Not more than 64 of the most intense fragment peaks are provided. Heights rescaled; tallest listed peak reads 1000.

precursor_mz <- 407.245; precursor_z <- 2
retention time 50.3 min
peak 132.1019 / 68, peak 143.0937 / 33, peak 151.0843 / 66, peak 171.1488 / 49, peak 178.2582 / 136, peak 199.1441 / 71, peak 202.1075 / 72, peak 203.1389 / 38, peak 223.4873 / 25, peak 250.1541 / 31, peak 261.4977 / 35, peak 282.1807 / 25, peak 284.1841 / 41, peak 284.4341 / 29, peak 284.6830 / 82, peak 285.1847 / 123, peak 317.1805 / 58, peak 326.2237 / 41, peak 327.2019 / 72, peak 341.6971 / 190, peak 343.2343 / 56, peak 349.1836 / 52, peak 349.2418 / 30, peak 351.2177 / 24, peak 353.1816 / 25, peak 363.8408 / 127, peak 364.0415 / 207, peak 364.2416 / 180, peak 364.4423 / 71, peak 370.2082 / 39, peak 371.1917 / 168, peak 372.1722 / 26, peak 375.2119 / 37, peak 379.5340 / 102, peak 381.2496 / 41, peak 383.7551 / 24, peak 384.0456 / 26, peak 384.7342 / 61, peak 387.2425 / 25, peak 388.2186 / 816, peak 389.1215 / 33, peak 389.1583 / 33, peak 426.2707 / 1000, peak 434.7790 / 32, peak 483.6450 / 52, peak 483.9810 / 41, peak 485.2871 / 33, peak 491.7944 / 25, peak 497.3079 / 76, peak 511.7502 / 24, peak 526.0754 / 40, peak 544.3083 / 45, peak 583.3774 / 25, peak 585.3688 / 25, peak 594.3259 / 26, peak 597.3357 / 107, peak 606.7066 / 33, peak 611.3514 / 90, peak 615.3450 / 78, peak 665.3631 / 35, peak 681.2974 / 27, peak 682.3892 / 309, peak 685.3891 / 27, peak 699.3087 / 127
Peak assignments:
- y1 +L, 132.1019
- y2 +A, 203.1389
- y3 +N, 317.1805
- y4 +A, 388.2186
- y6 +GV, 544.3083
- y7 +A, 615.3450
- b2 +VV, 199.1441
- b4 +AG, 327.2019
- b5 +V, 426.2707
- b6 +A, 497.3079
- b7 +N, 611.3514
- b8 +A, 682.3892
- y4-H2O, 370.2082
- y4-NH3, 371.1917
- b7-NH3, 594.3259
- b8-NH3, 665.3631
- a2, 171.1488
Proposed peptide: VVAGVANAL (prob. 0.99)
Chemical formula: C36H64N10O11 | Share of listed intensity explained: 53% | Bond coverage: 7 of 8

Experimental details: Organism of origin: Homo sapiens. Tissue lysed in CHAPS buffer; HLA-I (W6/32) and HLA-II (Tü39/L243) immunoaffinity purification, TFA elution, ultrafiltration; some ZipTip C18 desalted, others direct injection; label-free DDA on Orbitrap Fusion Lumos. Conditions of this sample: material: brain tumor tissue; clinical group: medulloblastoma; extract: HLA class I immunoprecipitation (W6/32). The peptides under study were measured in the absence of a protease digestion step. The spectra come from Orbitrap Fusion Lumos, and fragmentation was by CID.